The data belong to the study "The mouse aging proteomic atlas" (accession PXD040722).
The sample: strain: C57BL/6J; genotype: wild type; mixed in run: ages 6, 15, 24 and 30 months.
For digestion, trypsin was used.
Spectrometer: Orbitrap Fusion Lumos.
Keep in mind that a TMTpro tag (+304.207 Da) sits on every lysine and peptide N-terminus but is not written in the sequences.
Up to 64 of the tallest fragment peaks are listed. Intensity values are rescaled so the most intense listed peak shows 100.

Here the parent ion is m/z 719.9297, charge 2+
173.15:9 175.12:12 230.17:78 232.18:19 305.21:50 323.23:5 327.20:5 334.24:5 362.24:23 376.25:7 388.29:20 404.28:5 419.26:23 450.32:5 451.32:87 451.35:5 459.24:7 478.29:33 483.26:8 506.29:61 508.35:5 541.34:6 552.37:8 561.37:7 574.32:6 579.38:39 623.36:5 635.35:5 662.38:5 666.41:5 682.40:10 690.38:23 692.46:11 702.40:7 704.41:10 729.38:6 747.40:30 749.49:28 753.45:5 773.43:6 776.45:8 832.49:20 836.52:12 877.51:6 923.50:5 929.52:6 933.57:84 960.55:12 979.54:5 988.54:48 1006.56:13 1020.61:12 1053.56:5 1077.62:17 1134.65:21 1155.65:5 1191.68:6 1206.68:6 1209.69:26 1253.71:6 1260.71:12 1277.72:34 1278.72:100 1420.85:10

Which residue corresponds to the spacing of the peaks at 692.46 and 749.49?
A gap of 57.03 fits glycine (G), residue mass 57.02.

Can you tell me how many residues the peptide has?
It has 9 residues.

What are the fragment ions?
y1 at 451.32; y2 at 579.38; y3 at 692.46; y4 at 749.49; y5 at 836.52; y6 at 933.57; y7 at 1020.61; y8 at 1077.62; b1 at 362.24; b2 at 419.26; b3 at 506.29; b5 at 690.38; b6 at 747.40; b8 at 988.54; y2-H2O at 561.37; b6-H2O at 729.38; a1 at 334.24; a3 at 478.29; a5 at 662.38; a8 at 960.55; int. PSGLQ at 483.26; whole tag at 305.21

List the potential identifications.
{"GGSPSGLQK": "99%"}

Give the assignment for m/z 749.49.
Peak at m/z 749.49, assigned y4: the last 4 residues (GLQK), charge 1+.